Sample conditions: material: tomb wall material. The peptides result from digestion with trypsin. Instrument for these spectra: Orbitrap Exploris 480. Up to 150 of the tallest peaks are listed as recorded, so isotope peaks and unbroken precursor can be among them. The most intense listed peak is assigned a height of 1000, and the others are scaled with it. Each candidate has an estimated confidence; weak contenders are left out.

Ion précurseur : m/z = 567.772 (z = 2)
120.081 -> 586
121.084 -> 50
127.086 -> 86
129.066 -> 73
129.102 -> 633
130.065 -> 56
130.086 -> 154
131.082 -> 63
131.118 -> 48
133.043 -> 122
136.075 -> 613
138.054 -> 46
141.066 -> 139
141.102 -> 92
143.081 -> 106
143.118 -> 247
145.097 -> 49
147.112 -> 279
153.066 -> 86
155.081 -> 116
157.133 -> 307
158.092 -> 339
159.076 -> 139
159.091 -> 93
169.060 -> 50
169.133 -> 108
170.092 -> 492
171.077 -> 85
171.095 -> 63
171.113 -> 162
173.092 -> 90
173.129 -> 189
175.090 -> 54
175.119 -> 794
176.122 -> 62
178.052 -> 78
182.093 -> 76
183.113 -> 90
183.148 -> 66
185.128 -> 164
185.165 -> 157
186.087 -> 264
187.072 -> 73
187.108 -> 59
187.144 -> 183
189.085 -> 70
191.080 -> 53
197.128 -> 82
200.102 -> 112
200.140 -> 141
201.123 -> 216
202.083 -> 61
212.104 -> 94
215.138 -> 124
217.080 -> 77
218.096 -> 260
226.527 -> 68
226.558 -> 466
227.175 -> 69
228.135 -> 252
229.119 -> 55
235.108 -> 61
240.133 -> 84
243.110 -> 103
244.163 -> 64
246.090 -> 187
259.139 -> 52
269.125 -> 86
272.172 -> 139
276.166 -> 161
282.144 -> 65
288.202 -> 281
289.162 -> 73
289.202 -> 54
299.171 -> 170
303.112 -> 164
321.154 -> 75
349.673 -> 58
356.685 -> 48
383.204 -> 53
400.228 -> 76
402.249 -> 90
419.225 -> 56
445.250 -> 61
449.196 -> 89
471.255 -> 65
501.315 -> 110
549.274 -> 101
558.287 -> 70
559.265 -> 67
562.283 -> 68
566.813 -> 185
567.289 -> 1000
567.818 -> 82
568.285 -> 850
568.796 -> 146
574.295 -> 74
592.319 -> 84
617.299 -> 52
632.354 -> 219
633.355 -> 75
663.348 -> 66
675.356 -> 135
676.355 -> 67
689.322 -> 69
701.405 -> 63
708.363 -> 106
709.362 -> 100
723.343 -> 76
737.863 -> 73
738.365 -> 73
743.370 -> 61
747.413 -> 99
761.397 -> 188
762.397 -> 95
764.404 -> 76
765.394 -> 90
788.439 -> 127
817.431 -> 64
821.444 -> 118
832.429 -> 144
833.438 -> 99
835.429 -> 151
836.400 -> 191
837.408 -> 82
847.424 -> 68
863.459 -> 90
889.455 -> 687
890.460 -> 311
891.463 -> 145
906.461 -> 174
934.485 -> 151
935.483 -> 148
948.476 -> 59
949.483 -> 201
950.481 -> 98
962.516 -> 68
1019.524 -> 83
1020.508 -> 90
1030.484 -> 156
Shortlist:
1) NMGAEMVINR, 99%
Modified residues: none
Chemical formula: C45H79N15O15S2
Explained intensity: 20%
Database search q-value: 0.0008
Observed mass: 1133.529 Da
Stretches of unproven order: N1-M2
Marked peaks: y1-NH3 at 158.092, y1 at 175.119, y1 isotope at 176.122, a2 at 218.096, b2 at 246.090, y2 at 289.162, b3 at 303.112, y3 at 402.249, y4 at 501.315, precursor-NH3++ at 559.265, y5 at 632.354, y5 isotope at 633.355, y6 at 761.397, y6 isotope at 762.397, y7 at 832.429, y7 isotope at 833.438, y8 at 889.455, y8 isotope at 890.460, y8 2nd isotope at 891.463